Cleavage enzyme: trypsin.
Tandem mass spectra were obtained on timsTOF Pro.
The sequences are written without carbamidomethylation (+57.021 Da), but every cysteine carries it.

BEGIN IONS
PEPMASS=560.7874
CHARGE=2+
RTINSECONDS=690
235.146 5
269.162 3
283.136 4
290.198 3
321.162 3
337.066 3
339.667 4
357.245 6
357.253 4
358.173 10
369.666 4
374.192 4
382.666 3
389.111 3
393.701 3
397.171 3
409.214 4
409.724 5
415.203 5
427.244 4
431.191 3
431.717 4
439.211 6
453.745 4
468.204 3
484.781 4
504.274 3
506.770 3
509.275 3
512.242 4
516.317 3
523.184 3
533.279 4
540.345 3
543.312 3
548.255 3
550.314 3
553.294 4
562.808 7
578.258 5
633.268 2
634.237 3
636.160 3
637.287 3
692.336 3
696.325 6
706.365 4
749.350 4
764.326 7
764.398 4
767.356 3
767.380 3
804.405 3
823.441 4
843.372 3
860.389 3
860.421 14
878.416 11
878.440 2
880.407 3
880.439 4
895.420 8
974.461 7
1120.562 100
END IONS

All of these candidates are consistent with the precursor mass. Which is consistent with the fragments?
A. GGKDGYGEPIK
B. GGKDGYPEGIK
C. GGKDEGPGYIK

A: GGKDGYGEPIK. The counts of b and y ions that match are 10 for A, 7 for B and 4 for C.

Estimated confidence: firm
Ion assignments:
- y3+, 357.253
- b4+, 358.173
- b8++, 382.666
- b9++, 431.191
- y5+, 543.312
- b6+, 578.258
- y6+, 706.365
- b8+, 764.326
- b9-H2O+, 843.372
- y8-H2O+, 860.421
- y8+, 878.416
- b10+, 974.461
- p+, 1120.562